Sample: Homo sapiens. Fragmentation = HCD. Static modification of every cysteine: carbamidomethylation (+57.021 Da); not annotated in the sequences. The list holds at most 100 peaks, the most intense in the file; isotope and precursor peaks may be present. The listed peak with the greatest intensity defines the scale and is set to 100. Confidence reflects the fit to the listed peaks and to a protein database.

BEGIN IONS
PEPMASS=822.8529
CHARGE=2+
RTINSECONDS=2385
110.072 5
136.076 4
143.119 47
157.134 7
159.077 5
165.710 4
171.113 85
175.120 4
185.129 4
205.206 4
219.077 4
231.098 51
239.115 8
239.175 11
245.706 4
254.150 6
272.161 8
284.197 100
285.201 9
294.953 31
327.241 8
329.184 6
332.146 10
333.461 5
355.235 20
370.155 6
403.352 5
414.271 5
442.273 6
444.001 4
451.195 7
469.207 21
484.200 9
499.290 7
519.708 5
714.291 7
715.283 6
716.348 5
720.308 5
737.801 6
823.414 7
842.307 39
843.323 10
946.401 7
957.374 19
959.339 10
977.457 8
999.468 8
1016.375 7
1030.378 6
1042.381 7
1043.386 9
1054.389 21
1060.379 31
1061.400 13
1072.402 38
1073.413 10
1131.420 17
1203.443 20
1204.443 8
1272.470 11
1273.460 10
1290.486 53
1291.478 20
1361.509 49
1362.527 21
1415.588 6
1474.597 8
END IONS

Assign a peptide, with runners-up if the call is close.
#1 AVLASMDNENMHTPD | firm, 99%

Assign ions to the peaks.
110.072  imm. H
143.119  a2
157.134  int LA-CO
159.077  int AS
171.113  b2
185.129  int LA
231.098  y2
239.115  int HT
254.150  int LAS-H2O
272.161  int LAS
284.197  b3
285.201  b3 13C
327.241  a4
332.146  y3
355.235  b4
370.155  int MHT
451.195  y4-H2O
469.207  y4
484.200  int NMHT
714.291  y6
737.801  y13^2
957.374  y8
1054.389  y9-H2O
1072.402  y9
1073.413  y9 13C
1203.443  y10
1204.443  y10 13C
1272.470  y11-H2O
1290.486  y11
1361.509  y12
1474.597  y13

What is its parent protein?
Isocitrate dehydrogenase [NAD] subunit gamma, mitochondrial (IDH3G, P51553), residues 351 to 365.

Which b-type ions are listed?
b2, b3 and b4.

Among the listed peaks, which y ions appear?
y2, y3, y4, y6, y8, y9, y10, y11, y12 and y13.